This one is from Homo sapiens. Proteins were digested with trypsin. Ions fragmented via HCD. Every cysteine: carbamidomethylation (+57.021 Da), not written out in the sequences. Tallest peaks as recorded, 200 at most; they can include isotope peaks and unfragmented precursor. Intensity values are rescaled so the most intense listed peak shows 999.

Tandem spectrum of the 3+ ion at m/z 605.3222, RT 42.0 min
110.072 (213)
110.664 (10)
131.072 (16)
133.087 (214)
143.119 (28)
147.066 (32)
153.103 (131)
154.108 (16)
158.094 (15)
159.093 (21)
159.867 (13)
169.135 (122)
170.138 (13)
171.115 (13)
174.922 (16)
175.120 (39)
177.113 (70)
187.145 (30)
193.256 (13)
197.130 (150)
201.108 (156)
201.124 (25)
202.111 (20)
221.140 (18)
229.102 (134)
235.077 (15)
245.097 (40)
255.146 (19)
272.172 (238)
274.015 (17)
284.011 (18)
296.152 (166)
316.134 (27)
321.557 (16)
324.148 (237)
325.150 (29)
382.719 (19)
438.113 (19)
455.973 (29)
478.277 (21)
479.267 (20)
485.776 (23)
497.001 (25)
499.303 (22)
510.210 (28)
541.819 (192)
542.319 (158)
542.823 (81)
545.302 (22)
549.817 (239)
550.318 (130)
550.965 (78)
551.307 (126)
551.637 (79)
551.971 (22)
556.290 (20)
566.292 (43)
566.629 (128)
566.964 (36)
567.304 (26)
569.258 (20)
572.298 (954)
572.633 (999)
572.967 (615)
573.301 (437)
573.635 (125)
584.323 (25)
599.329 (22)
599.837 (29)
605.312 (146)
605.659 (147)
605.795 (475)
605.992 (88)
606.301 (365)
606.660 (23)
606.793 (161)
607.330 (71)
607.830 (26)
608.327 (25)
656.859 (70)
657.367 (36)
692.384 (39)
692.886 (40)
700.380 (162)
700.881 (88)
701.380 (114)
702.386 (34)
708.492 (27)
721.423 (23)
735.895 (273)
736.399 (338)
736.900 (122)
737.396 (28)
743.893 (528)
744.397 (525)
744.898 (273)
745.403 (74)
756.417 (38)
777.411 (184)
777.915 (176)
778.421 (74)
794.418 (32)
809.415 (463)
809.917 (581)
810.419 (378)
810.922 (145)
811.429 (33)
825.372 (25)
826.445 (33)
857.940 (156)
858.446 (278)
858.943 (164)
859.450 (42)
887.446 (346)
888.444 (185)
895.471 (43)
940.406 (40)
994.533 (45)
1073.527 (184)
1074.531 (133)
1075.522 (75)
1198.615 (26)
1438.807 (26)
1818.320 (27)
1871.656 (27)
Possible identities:
* VPM[+15.9949]SSVDLGRPVQAWR [good]
Chemical formula: C79H128N24O23S | Explained intensity: 48% | Precursor neutral mass: 1812.945 Da | Order not shown by the fragments: S5-V6, L8-R10, P11-W15
Matched peaks:
175.120 y1
756.417 y6
541.819 y9++
599.329 y10++
692.384 y12++
735.895 y13++
809.415 y14++
857.940 y15++
572.298 y15+++
197.130 b2
158.094 y1-NH3
777.411 y14-CH4SO++
994.533 b10-CH4SO
169.135 a2
159.093 Imm-W
170.138 a2 M+1
542.319 y9++ M+1
542.823 y9++ M+2
572.633 y15+++ M+1
572.967 y15+++ M+2
573.301 y15+++ M+3
692.886 y12++ M+1
736.399 y13++ M+1
736.900 y13++ M+2
737.396 y13++ M+3
777.915 y14-CH4SO++ M+1
778.421 y14-CH4SO++ M+2
809.917 y14++ M+1
810.419 y14++ M+2
810.922 y14++ M+3
858.446 y15++ M+1
858.943 y15++ M+2
859.450 y15++ M+3